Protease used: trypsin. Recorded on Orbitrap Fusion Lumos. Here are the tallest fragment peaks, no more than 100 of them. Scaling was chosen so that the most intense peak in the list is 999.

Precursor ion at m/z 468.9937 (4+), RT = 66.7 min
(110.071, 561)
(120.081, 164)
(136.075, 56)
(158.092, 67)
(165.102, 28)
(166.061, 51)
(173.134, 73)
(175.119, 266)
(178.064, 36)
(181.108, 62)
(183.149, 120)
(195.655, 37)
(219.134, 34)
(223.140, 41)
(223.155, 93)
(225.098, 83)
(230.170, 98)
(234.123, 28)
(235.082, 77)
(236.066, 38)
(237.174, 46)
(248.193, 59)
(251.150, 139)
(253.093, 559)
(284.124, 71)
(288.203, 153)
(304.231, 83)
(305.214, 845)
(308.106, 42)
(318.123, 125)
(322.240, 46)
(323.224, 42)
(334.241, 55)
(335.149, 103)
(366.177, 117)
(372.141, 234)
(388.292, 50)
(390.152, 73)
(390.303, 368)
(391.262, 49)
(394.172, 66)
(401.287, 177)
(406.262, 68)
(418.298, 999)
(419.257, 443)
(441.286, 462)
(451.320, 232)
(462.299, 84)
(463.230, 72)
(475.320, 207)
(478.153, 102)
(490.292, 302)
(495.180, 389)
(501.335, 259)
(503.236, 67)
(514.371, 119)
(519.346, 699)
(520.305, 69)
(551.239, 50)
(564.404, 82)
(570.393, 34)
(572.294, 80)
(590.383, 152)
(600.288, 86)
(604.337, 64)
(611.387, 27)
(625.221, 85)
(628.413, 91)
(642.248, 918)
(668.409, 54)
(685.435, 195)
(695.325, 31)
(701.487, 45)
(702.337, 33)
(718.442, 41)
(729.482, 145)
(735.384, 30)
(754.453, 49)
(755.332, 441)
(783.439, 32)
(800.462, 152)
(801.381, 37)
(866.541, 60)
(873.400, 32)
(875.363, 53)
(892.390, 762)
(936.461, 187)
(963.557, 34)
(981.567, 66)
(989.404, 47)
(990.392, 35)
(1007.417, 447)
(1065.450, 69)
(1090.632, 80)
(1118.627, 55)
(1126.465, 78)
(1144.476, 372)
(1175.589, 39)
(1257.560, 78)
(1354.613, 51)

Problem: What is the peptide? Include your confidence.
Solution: [TMTpro]-LTPIHDHIFC[Carbamidomethyl]C[Carbamidomethyl]R 99%

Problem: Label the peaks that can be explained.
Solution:
m/z 110.071: H immonium
m/z 120.081: F immonium
m/z 158.092: y1-NH3
m/z 175.119: y1
m/z 223.155: int(IH-CO)
m/z 225.098: int(HD-CO)
m/z 251.150: int(IH)
m/z 253.093: int(HD)
m/z 305.214: whole tag
m/z 308.106: int(FC[Carbamidomethyl])
m/z 318.123: y2-NH3
m/z 335.149: y2
m/z 366.177: int(IHD)
m/z 390.152: int(HDH)
m/z 390.303: a1
m/z 418.298: b1
m/z 463.230: int(PIHD)
m/z 478.153: y3-NH3
m/z 495.180: y3
m/z 501.335: b2-H2O
m/z 503.236: int(IHDH)
m/z 519.346: b2
m/z 600.288: int(PIHDH)
m/z 625.221: y4-NH3
m/z 642.248: y4
m/z 701.487: a4
m/z 729.482: b4
m/z 755.332: y5
m/z 866.541: b5
m/z 875.363: y6-NH3
m/z 892.390: y6
m/z 963.557: b6-H2O
m/z 981.567: b6
m/z 989.404: y7-H2O
m/z 990.392: y7-NH3
m/z 1007.417: y7
m/z 1090.632: a7
m/z 1118.627: b7
m/z 1126.465: y8-H2O
m/z 1144.476: y8
m/z 1257.560: y9
m/z 1354.613: y10

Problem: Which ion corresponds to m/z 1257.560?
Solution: The ion y9 accounts for m/z 1257.560: the last 9 residues (IHDHIFCCR), charge 1+.

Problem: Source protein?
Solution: Proteasome subunit beta type-6 (Psmb6, Q60692), residues 67 to 78.

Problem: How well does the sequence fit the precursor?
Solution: m/z calculated: 468.9938. Resulting error: -0.1 ppm.